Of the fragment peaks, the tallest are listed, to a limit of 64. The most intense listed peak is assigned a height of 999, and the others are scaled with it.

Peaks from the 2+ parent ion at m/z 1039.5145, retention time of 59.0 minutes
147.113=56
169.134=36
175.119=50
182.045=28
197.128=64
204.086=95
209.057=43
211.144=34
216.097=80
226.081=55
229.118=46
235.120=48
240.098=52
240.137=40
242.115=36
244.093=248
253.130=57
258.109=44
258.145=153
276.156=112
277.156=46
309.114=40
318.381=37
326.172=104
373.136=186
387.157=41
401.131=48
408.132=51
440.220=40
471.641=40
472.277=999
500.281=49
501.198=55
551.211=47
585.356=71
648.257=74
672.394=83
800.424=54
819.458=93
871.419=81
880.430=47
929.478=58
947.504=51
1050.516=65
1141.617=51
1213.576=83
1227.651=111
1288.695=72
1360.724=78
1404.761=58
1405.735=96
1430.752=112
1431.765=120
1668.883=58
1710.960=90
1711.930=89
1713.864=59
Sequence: NEEQFAANNLQFSIPVEK, probability 0.99
Calculated mass: 2077.0116 Da | Precursor mass error: +1.4 ppm | Share of listed intensity explained: 61% | Bond coverage: 12 of 17 | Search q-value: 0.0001
Peaks accounted for:
147.113=56 y1
169.134=36 PV-CO internal
175.119=50 n/a
182.045=28 n/a
197.128=64 PV internal
204.086=95 n/a
209.057=43 n/a
211.144=34 IP internal
216.097=80 a2
226.081=55 b2-H2O
229.118=46 VE internal
235.120=48 n/a
240.098=52 EQ-H2O internal
240.137=40 n/a
242.115=36 n/a
244.093=248 b2
253.130=57 n/a
258.109=44 EQ internal
258.145=153 y2-H2O
276.156=112 y2
277.156=46 n/a
309.114=40 n/a
318.381=37 n/a
326.172=104 PVE internal
373.136=186 b3
387.157=41 n/a
401.131=48 n/a
408.132=51 n/a
440.220=40 n/a
471.641=40 n/a
472.277=999 y4
500.281=49 n/a
501.198=55 b4
551.211=47 n/a
585.356=71 y5
648.257=74 b5
672.394=83 y6
800.424=54 n/a
819.458=93 y7
871.419=81 n/a
880.430=47 n/a
929.478=58 n/a
947.504=51 y8
1050.516=65 n/a
1141.617=51 n/a
1213.576=83 n/a
1227.651=111 n/a
1288.695=72 y11
1360.724=78 n/a
1404.761=58 n/a
1405.735=96 n/a
1430.752=112 y13
1431.765=120 y13 isotope
1668.883=58 n/a
1710.960=90 n/a
1711.930=89 n/a
1713.864=59 n/a

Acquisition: The enzyme used for digestion was trypsin. The peptide ions were fragmented by HCD.